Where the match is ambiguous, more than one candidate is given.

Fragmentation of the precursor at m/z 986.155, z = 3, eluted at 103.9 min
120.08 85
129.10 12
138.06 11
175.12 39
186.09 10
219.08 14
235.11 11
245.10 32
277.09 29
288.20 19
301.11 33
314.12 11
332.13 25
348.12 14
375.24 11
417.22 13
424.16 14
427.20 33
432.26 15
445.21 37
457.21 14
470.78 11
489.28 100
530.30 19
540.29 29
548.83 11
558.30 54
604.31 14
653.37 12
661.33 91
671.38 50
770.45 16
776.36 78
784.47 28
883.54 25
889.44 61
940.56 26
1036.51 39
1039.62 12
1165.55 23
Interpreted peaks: y1 +R = 175.12; y2 +L = 288.20; y3 +S = 375.24; y4 +G = 432.26; y5 +G = 489.28; y6 +D = 604.31; y7 +G = 661.33; y8 +D = 776.36; y9 +L = 889.44; y10 +F = 1036.51; y11 +E = 1165.55; b4 = 445.21; b5 +I = 558.30; b6 +I = 671.38; b7 +I = 784.47; b8 +V = 883.54; b9 +G = 940.56; b10 +V = 1039.62; b4-H2O = 427.20; b5-H2O = 540.29; b6-H2O = 653.37; a4 = 417.22; a5 = 530.30; GGA internal = 186.09; AM(+15.99) internal = 219.08; FS internal = 235.11; PM(+15.99) internal = 245.10; M(+15.99)E internal = 277.09; GGAD internal = 301.11; PM(+15.99)S-H2O internal = 314.12; PM(+15.99)S internal = 332.13; AM(+15.99)E internal = 348.12; M(+15.99)EF internal = 424.16; imm(F) = 120.08
Putative peptide: LPM(+15.99)SIIIVGVGGADFSAM(+15.99)EFLDGDGGSLR 99%
Modified residues: oxidation on M3 and oxidation on M18
Molecular formula: C129H206N32O43S2
Intensity explained: 94%
Bonds covered: 18 of 28
Organism: Homo sapiens
Measured neutral mass: 2955.443 Da

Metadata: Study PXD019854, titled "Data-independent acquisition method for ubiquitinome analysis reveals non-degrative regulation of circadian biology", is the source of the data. This one is from Homo sapiens. Sample details: strain: U2OS; material: cells; treatment: MG132 (proteasome inhibitor); dose: 10 µM; time: 4 h; medium: DMEM with 10% fetal bovine serum; extract: diGly (K-ε-GG) antibody enrichment; fraction: pool P2. The enzyme used for digestion was trypsin. Peptides were fragmented with HCD and the spectra were recorded on Q Exactive.